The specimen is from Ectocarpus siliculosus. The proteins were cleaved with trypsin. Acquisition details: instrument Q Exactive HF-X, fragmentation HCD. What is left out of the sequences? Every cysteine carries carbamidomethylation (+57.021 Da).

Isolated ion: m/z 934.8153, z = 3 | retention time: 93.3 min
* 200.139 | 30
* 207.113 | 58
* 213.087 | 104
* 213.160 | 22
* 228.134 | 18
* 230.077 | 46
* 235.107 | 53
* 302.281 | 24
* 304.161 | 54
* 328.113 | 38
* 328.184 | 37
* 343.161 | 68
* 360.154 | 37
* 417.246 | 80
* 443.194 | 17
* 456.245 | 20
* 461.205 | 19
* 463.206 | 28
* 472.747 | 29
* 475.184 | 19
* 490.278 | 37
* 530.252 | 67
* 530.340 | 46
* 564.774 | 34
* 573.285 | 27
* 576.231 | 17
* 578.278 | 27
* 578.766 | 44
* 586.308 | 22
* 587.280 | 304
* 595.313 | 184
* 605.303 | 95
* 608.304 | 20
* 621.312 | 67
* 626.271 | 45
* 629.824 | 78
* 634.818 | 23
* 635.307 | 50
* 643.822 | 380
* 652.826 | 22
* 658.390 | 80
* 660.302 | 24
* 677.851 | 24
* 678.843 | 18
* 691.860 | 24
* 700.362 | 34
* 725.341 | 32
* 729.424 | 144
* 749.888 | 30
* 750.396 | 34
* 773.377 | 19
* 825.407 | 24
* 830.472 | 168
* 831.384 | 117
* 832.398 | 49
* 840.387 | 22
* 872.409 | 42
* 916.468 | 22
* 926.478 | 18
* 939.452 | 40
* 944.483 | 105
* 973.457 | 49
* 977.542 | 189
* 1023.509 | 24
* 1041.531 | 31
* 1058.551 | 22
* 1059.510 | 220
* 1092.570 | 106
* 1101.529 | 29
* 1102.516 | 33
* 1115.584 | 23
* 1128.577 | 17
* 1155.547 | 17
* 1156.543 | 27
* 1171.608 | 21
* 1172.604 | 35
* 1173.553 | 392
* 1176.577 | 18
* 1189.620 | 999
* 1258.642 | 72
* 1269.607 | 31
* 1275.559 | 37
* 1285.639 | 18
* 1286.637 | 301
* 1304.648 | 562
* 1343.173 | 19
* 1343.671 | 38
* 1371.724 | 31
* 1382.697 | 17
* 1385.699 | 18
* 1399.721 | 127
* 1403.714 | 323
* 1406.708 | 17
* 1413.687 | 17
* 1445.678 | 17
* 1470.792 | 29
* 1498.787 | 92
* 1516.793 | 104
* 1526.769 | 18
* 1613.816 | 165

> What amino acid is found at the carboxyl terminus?
Arginine (R).

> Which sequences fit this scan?
- AYVRDPELDNLLVDPDFTAQILER, probability 99%

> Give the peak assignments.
{"304.161": "y2", "417.246": "y3", "658.390": "y5", "729.424": "y6", "830.472": "y7", "977.542": "y8", "1092.570": "y9", "1189.620": "y10", "595.313": "y10++", "1304.648": "y11", "652.826": "y11++", "1403.714": "y12", "1516.793": "y13", "235.107": "b2", "490.278": "b4", "605.303": "b5", "944.483": "b8", "472.747": "b8++", "1059.510": "b9", "1173.553": "b10", "587.280": "b10++", "1286.637": "b11", "643.822": "b11++", "1399.721": "b12", "700.362": "b12++", "1498.787": "b13", "1613.816": "b14", "1171.608": "y10-H2O", "1172.604": "y10-NH3", "586.308": "y10-H2O++", "1385.699": "y12-H2O", "750.396": "y13-NH3++", "926.478": "b8-H2O", "1155.547": "b10-H2O", "578.278": "b10-H2O++", "578.766": "b10-NH3++", "1269.607": "b11-NH3", "634.818": "b11-H2O++", "635.307": "b11-NH3++", "1382.697": "b12-NH3", "207.113": "a2", "1258.642": "a11", "1371.724": "a12", "1470.792": "a13", "200.139": "internal NL-CO", "213.087": "internal DP", "213.160": "internal LV", "228.134": "internal NL", "230.077": "internal DN", "328.113": "internal DPD", "328.184": "internal LVD", "343.161": "internal LDN", "360.154": "internal PDF", "456.245": "internal LDNL", "461.205": "internal PDFT", "475.184": "internal DPDF", "660.302": "internal PDFTAQ"}

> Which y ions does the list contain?
y2, y3, y5, y6, y7, y8, y9, y10, y11, y12 and y13.

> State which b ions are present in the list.
b2, b4, b5, b8, b9, b10, b11, b12, b13 and b14.